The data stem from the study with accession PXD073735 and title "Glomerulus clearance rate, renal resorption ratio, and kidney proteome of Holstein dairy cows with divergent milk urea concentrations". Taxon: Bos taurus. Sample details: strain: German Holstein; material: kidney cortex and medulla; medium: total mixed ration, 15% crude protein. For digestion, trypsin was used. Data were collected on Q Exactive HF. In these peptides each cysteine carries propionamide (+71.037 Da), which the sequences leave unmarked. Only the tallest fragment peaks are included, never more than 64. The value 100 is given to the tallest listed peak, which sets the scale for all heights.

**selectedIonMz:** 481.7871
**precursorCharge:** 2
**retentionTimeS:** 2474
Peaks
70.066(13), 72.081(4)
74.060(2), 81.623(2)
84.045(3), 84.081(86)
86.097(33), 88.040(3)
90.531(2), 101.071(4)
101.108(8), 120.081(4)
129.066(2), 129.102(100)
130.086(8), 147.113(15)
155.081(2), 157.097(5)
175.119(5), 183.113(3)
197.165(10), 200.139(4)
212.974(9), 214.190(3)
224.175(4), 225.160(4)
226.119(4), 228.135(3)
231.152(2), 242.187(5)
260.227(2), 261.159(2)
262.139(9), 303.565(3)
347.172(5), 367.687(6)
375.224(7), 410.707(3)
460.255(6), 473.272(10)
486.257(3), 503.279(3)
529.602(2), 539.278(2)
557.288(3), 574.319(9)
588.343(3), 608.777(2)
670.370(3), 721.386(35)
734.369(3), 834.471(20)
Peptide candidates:
- KLFAQLDK	very high, 99%
Modified residues: none | Share of listed intensity explained: 79% | Bond coverage: 7 of 7 | Species: Bos taurus | Measured neutral mass: 961.560 Da | Order not shown by the fragments: none
Fragment assignments: 84.05: Imm-Q-NH3; 84.08: Imm-K-NH3; 86.10: Imm-L/I; 88.04: Imm-D; 101.07: Imm-Q; 101.11: a1; 120.08: Imm-F; 129.10: y1-H2O; 130.09: y1-NH3; 147.11: y1; 214.19: a2; 224.18: b2-H2O; 225.16: b2-NH3; 242.19: b2; 262.14: y2; 347.17: internal FAQ; 375.22: y3; 460.26: internal LFAQ; 473.27: precursor-NH3^2+; 486.26: y4-NH3; 503.28: y4; 557.29: y5-NH3; 574.32: y5; 721.39: y6; 834.47: y7